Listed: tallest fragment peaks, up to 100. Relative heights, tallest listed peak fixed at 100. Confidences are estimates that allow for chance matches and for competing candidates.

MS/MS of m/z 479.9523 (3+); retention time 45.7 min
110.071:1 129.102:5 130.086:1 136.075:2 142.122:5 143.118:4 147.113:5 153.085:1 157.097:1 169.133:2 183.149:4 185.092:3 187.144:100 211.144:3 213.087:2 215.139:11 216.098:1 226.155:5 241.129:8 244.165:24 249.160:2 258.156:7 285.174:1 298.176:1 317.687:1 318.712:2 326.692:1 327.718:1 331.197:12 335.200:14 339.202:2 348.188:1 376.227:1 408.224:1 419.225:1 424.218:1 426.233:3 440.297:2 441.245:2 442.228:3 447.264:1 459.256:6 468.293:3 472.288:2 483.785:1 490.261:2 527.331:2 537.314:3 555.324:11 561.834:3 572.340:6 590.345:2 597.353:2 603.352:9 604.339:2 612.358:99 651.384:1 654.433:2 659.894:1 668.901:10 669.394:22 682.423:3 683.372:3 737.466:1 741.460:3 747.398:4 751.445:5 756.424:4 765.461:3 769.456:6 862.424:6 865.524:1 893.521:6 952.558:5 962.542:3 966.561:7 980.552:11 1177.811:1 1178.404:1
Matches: {"TITRPLSPLQSPK": "confident, 99%"}
Modified residues: none
Calculated mass: 1436.8351 Da
Share of listed intensity explained: 79%
Bonds covered: 12 of 12
Protein match: Endoplasmic reticulum glucose-regulated protein (GRP94/endoplasmin), HSP90 family (A0A0F7SQF2)
Location: 253-265
Protein's organism: Phaffia rhodozyma
Order not fixed by the main ion series: none
Annotation: y1-H2O = 129.102, y1-NH3 = 130.086, y1 = 147.113, y3-H2O++ = 157.097, int. PL-CO = 183.149, int. SP = 185.092, a2 = 187.144, int. PL = 211.144, b2 = 215.139, int. QS = 216.098, y2-H2O = 226.155, y2 = 244.165, int. TR = 258.156, b5++ = 285.174, b3-H2O = 298.176, y3 = 331.197, y6++ = 335.200, int. PLQ = 339.202, b7-H2O++ = 376.227, int. SPLQ = 426.233, y4-H2O = 441.245, y4-NH3 = 442.228, y4 = 459.256, int. ITRP = 468.293, b4 = 472.288, y9++ = 483.785, y10++ = 561.834, y5 = 572.340, y11-H2O++ = 603.352, y11++ = 612.358, y6-H2O = 651.384, a6 = 654.433, y12-H2O++ = 659.894, y12++ = 668.901, y6 = 669.394, b6 = 682.423, a7 = 741.460, b7-H2O = 751.445, y7 = 756.424, b7 = 769.456, y9 = 966.561

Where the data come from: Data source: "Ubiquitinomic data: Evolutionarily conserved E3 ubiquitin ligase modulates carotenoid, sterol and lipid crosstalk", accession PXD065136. In terms of species, the sample is from Phaffia rhodozyma. Experimental condition: strain: CBS 6938; material: cells; time: 12 h culture; extract: K-ε-GG ubiquitin remnant peptide enrichment. Proteins were digested with trypsin. Acquisition details: instrument Q Exactive HF-X, fragmentation HCD.